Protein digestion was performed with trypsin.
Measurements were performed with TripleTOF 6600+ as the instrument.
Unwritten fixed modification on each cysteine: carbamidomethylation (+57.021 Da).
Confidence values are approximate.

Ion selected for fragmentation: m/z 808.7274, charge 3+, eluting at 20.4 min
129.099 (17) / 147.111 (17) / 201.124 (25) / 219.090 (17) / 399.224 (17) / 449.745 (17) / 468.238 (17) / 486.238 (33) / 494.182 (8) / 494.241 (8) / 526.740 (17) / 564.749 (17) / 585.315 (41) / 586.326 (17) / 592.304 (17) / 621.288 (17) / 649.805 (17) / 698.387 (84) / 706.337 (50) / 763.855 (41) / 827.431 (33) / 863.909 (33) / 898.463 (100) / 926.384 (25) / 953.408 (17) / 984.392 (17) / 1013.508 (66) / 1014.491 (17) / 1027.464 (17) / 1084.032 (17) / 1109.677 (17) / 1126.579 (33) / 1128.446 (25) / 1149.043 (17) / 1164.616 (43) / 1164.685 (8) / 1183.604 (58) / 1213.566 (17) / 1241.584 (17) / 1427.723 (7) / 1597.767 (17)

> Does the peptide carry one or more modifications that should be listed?
No modifications to list.

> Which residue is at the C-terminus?
Arginine, written R.

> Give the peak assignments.
486.238 (y4); 585.315 (y5 +V); 698.387 (y6 +L); 827.431 (y7 +E); 898.463 (y8 +A); 449.745 (y8++); 1013.508 (y9 +D); 1126.579 (y10 +L); 1183.604 (y11 +G); 592.304 (y11++); 1427.723 (y13 +ML); 1027.464 (y18++); 1084.032 (y19++ +I); 564.749 (b9++); 1241.584 (b10 +L); 621.288 (b10++); 649.805 (b11++ +G); 706.337 (b12++ +L); 763.855 (b13++ +D); 863.909 (b15++ +AE); 468.238 (y4-H2O); 1213.566 (a10); 399.224 (int LGLD)

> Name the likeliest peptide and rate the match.
KEIEEHCAMLGLDAELVSHSR (99%)

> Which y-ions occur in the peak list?
y4, y5, y6, y7, y8, y9, y10, y11, y13, y18 and y19.

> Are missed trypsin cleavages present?
Missed after K1; count 1.

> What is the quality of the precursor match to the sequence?
+1.3 ppm, based on a calculated m/z of 808.7264.

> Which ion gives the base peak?
m/z 898.463 is y8: the last 8 residues (AELVSHSR), charge 1+.